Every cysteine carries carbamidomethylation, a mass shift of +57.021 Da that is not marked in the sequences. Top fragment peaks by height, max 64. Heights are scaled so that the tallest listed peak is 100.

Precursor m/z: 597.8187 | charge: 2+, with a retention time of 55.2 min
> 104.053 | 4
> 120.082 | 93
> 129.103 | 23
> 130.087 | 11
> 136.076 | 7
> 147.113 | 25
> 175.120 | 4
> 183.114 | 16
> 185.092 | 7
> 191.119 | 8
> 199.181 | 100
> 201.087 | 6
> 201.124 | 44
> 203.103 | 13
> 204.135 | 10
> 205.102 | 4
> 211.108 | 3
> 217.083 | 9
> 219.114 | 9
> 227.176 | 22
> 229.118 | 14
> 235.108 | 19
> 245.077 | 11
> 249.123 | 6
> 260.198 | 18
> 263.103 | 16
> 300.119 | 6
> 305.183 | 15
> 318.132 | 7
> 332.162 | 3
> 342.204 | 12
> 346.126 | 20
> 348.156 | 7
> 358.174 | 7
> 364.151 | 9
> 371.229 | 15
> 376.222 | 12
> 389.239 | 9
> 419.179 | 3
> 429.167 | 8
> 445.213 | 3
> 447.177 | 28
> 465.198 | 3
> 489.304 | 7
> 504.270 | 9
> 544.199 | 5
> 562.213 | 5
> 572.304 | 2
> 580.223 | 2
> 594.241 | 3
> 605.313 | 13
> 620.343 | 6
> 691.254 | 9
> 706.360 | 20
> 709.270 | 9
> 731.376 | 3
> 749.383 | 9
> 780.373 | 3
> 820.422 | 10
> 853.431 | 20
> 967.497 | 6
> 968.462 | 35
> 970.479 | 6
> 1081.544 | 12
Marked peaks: 120.082: imm F; 129.103: y1-H2O; 130.087: y1-NH3; 147.113: y1; 185.092: int TT-H2O; 199.181: a2; 203.103: int TT; 217.083: int TD; 227.176: b2; 235.108: int DF-CO; 245.077: int DE; 249.123: int FT; 260.198: y2; 263.103: int DF; 300.119: int TTD-H2O; 318.132: int TTD; 342.204: b3; 346.126: int TDE; 364.151: int DFT; 371.229: y3-H2O; 389.239: y3; 447.177: int TTDE; 465.198: int DFTT; 504.270: y4; 572.304: b5-H2O; 605.313: y5; 706.360: y6; 853.431: y7; 968.462: y8; 1081.544: y9
Candidate sequences:
  LLDFTTDEIK (secure)
Modifications: none
Chemical formula: C54H87N11O19
Calculated mass: 1193.6180 Da
Explained intensity: 69%
Residues the ladder does not order: none
Probably co-isolated: EVFAEMLATGK (2+), giving 204.135: y2; 229.118: b2; 305.183: y3; 376.222: y4; 489.304: y5; 620.343: y6; 749.383: y7; 820.422: y8; 967.497: y9

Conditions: The sample: material: cell pellet. The protein sample was treated with trypsin for digestion. The instrument was Q Exactive.